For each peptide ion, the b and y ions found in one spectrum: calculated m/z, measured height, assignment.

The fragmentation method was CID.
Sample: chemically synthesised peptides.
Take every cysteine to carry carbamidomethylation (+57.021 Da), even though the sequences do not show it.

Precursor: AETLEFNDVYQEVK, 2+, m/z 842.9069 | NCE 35
246.181: 23 "y2"
302.135: 78 "b3"
375.224: 81 "y3"
415.219: 52 "b4"
503.282: 197 "y4"
544.261: 166 "b5"
635.801: 17 "y10++"
666.346: 456 "y5"
691.330: 147 "b6"
692.343: 94 "y11++"
742.867: 374 "y12++"
765.414: 187 "y6"
805.373: 91 "b7"
807.388: 31 "y13++"
880.441: 253 "y7"
920.400: 64 "b8"
994.484: 531 "y8"
1019.468: 176 "b9"
1141.552: 999 "y9"
1182.531: 114 "b10"
1270.595: 492 "y10"
1310.590: 124 "b11"
1383.679: 109 "y11"
1439.633: 87 "b12"
1484.727: 31 "y12"
1538.701: 336 "b13"

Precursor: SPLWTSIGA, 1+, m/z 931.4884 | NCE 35
298.176: 30 "b3"
347.193: 11 "y4"
448.240: 31 "y5"
484.255: 206 "b4"
585.303: 300 "b5"
634.320: 117 "y6"
672.335: 200 "b6"
747.404: 33 "y7"
785.419: 999 "b7"
842.441: 392 "b8"
844.456: 8 "y8"

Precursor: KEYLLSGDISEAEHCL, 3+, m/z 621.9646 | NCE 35
211.108: 21 "b3++"
215.099: 15 "y3++"
258.145: 12 "b2"
292.133: 61 "y2"
315.139: 17 "y5++"
324.192: 37 "b5++"
379.661: 46 "y6++"
396.219: 47 "b7++"
421.208: 62 "b3"
423.177: 216 "y7++"
429.191: 290 "y3"
453.732: 112 "b8++"
510.274: 228 "b9++"
534.292: 198 "b4"
537.232: 72 "y9++"
553.790: 225 "b10++"
558.234: 370 "y4"
565.743: 257 "y10++"
609.259: 426 "y11++"
629.271: 237 "y5"
647.376: 160 "b5"
653.830: 240 "b12++"
665.801: 44 "y12++"
718.351: 379 "b13++"
722.343: 32 "y13++"
734.408: 84 "b6"
758.314: 223 "y6"
786.881: 207 "b14++"
791.430: 45 "b7"
803.875: 101 "y14++"
845.346: 529 "y7"
866.896: 999 "b15++"
906.457: 284 "b8"
958.430: 142 "y8"
1019.541: 158 "b9"
1073.457: 21 "y9"
1106.573: 56 "b10"
1130.478: 14 "y10"
1217.510: 21 "y11"
1235.615: 2 "b11"
1435.695: 2 "b13"

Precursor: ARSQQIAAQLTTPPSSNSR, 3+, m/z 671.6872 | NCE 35
222.122: 2 "b4++"
228.146: 5 "b2"
232.117: 1 "y4++"
262.151: 7 "y2"
286.151: 5 "b5++"
315.178: 9 "b3"
324.159: 36 "y6++"
372.685: 384 "y7++"
376.194: 4 "y3"
378.212: 10 "b7++"
423.209: 69 "y8++"
443.236: 12 "b4"
463.226: 8 "y4"
473.733: 22 "y9++"
477.759: 38 "b9++"
530.275: 26 "y10++"
534.301: 218 "b10++"
550.258: 21 "y5"
584.825: 262 "b11++"
594.304: 30 "y11++"
635.349: 424 "b12++"
647.311: 72 "y6"
683.875: 8 "b13++"
684.379: 26 "b6"
721.884: 10 "y14++"
744.363: 999 "y7"
755.416: 19 "b7"
785.913: 53 "y15++"
819.434: 6 "b16++"
826.453: 34 "b8"
845.411: 175 "y8"
849.942: 26 "y16++"
876.455: 9 "b17++"
893.458: 15 "y17++"
919.971: 12 "b18++"
946.459: 115 "y9"
954.512: 42 "b9"
1059.543: 22 "y10"
1067.596: 31 "b10"
1168.643: 34 "b11"
1187.601: 9 "y11"
1258.639: 3 "y12"
1269.691: 68 "b12"

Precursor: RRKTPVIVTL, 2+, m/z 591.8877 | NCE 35
233.150: 66 "y2"
313.210: 73 "b2"
320.206: 11 "b5++"
332.218: 39 "y3"
369.740: 109 "b6++"
426.282: 353 "b7++"
441.304: 76 "b3"
445.302: 162 "y4"
475.817: 983 "b8++"
513.837: 130 "y9++"
526.340: 999 "b9++"
542.352: 44 "b4"
544.370: 28 "y5"
639.405: 14 "b5"
641.423: 47 "y6"
738.473: 26 "b6"
742.471: 22 "y7"
851.557: 35 "b7"
870.566: 54 "y8"
950.626: 41 "b8"
1026.667: 19 "y9"
1051.673: 38 "b9"

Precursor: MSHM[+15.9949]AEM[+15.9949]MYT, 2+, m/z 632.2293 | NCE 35
219.080: 1 "b2"
283.129: 49 "y2"
352.131: 2 "b6++"
356.139: 10 "b3"
414.169: 20 "y3"
425.648: 9 "b7++"
491.168: 99 "b8++"
503.174: 21 "b4"
523.193: 7 "y8++"
561.205: 39 "y4"
566.709: 10 "y9++"
572.700: 999 "b9++"
574.211: 45 "b5"
690.247: 8 "y5"
703.254: 58 "b6"
761.284: 8 "y6"
850.289: 70 "b7"
908.320: 8 "y7"
981.330: 190 "b8"
1045.379: 3 "y8"
1132.411: 3 "y9"
1144.393: 30 "b9"

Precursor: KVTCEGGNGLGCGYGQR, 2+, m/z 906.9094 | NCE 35
303.178: 14 "y2"
329.218: 71 "b3"
360.199: 205 "y3"
452.203: 4 "b9++"
484.224: 45 "y9++"
489.249: 26 "b4"
508.745: 31 "b10++"
523.262: 76 "y4"
537.256: 26 "b11++"
541.246: 9 "y10++"
569.757: 22 "y11++"
580.284: 310 "y5"
598.267: 29 "y12++"
618.292: 158 "b5"
675.313: 105 "b6"
727.314: 343 "b14++"
732.334: 87 "b7"
740.314: 256 "y6"
742.804: 57 "y14++"
755.824: 35 "b15++"
793.328: 262 "y15++"
797.336: 999 "y7"
842.862: 866 "y16++"
846.377: 300 "b8"
910.420: 46 "y8"
967.441: 597 "y9"
1016.483: 229 "b10"
1073.504: 80 "b11"
1081.484: 241 "y10"
1138.506: 262 "y11"
1195.527: 920 "y12"
1233.535: 112 "b12"
1290.557: 56 "b13"
1324.570: 335 "y13"
1453.620: 189 "b14"
1484.600: 332 "y14"
1510.641: 70 "b15"
1585.648: 383 "y15"
1638.700: 150 "b16"
1684.717: 100 "y16"

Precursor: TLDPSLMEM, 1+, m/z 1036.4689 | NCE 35
330.166: 9 "b3"
410.141: 12 "y3"
427.219: 7 "b4"
514.251: 31 "b5"
523.225: 19 "y4"
610.258: 12 "y5"
627.335: 356 "b6"
707.310: 796 "y6"
758.375: 755 "b7"
822.337: 334 "y7"
887.418: 999 "b8"
935.421: 1 "y8"

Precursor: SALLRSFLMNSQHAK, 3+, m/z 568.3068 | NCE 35
178.108: 9 "y3++"
218.150: 39 "y2"
242.137: 37 "y4++"
271.176: 14 "b5++"
272.160: 62 "b3"
285.653: 29 "y5++"
314.692: 21 "b6++"
342.675: 54 "y6++"
355.209: 74 "y3"
385.245: 44 "b4"
388.227: 72 "b7++"
408.195: 181 "y7++"
444.769: 65 "b8++"
464.737: 92 "y8++"
483.267: 177 "y4"
510.289: 259 "b9++"
538.271: 142 "y9++"
541.346: 187 "b5"
567.310: 2 "b10++"
570.299: 10 "y5"
581.787: 70 "y10++"
610.826: 40 "b11++"
628.378: 46 "b6"
659.838: 152 "y11++"
684.342: 471 "y6"
716.380: 454 "y12++"
743.385: 299 "b13++"
772.922: 999 "y13++"
775.446: 237 "b7"
778.904: 211 "b14++"
808.440: 134 "y14++"
815.383: 337 "y7"
888.530: 383 "b8"
928.467: 58 "y8"
1019.571: 96 "b9"
1133.614: 7 "b10"
1162.567: 4 "y10"
1220.646: 5 "b11"
1318.668: 2 "y11"
1348.704: 7 "b12"

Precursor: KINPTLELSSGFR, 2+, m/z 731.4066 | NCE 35
242.186: 30 "b2"
322.187: 20 "y2"
334.211: 1 "b6++"
356.229: 57 "b3"
379.209: 26 "y3"
398.203: 5 "y7++"
453.282: 7 "b4"
455.274: 6 "b8++"
466.241: 62 "y4"
498.790: 1 "b9++"
505.269: 2 "y9++"
542.306: 10 "b10++"
553.273: 324 "y5"
553.796: 324 "y10++"
554.330: 118 "b5"
610.817: 97 "y11++"
644.351: 9 "b12++"
666.357: 261 "y6"
667.359: 139 "y12++"
667.414: 139 "b6"
795.400: 294 "y7"
796.456: 148 "b7"
908.484: 172 "y8"
909.540: 96 "b8"
996.572: 18 "b9"
1009.531: 82 "y9"
1083.604: 7 "b10"
1106.584: 999 "y10"
1140.626: 10 "b11"
1220.627: 584 "y11"
1287.694: 22 "b12"
1333.711: 193 "y12"

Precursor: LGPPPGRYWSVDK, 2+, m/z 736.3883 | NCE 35
262.140: 55 "y2"
268.166: 12 "b3"
338.200: 1 "b7++"
361.208: 21 "y3"
365.218: 16 "b4"
399.195: 4 "y6++"
448.240: 54 "y4"
462.271: 6 "b5"
477.246: 2 "y7++"
505.756: 9 "y8++"
519.293: 7 "b6"
554.283: 42 "y9++"
556.288: 10 "b10++"
602.809: 132 "y10++"
605.822: 8 "b11++"
634.320: 33 "y5"
651.336: 999 "y11++"
663.336: 50 "b12++"
675.394: 26 "b7"
679.846: 270 "y12++"
797.383: 24 "y6"
838.457: 26 "b8"
953.484: 7 "y7"
1010.505: 16 "y8"
1024.536: 110 "b9"
1107.558: 119 "y9"
1111.568: 26 "b10"
1204.611: 150 "y10"
1210.637: 123 "b11"
1301.664: 11 "y11"
1325.664: 121 "b12"
1358.685: 1 "y12"